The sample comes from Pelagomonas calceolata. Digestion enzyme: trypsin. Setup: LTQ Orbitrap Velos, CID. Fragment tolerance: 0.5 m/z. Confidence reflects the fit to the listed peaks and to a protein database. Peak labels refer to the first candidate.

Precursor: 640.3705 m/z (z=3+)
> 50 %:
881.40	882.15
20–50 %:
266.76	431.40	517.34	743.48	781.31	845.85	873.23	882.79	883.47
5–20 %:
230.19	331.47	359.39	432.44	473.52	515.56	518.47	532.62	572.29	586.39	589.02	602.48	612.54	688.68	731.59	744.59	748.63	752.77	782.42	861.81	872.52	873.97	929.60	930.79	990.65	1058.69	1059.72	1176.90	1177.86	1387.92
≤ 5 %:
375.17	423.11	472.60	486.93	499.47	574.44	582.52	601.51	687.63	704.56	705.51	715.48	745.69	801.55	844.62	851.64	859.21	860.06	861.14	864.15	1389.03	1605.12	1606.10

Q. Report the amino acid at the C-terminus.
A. Arginine (R).

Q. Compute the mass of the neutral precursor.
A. It is 1918.090 Da, since (m/z − 1.00728) × 3 gives that value.

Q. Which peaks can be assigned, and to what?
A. 532.62: y2+ | 266.76: y2++ | 748.63: y4+ | 431.40: y5++ | 990.65: y6+ | 1176.90: y7+ | 589.02: y7++ | 752.77: y10++ | 781.31: y11++ | 359.39: b1+ | 517.34: b3+ | 743.48: b5+ | 929.60: b6+ | 1058.69: b7+ | 586.39: b8++ | 1387.92: b10+ | 873.23: b11++ | 731.59: y4-NH3+ | 844.62: y5-NH3+ | 486.93: y6-H2O++ | 612.54: b4-H2O+ | 864.15: b11-H2O++ | 602.48: a4+ | 715.48: a5+ | 518.47: b3+ isotope | 744.59: b5+ isotope | 930.79: b6+ isotope | 1059.72: b7+ isotope | 1389.03: b10+ isotope

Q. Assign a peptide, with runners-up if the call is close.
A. [TMT6plex]-EGTLIWELSEK[TMT6plex]R (prob. 99%)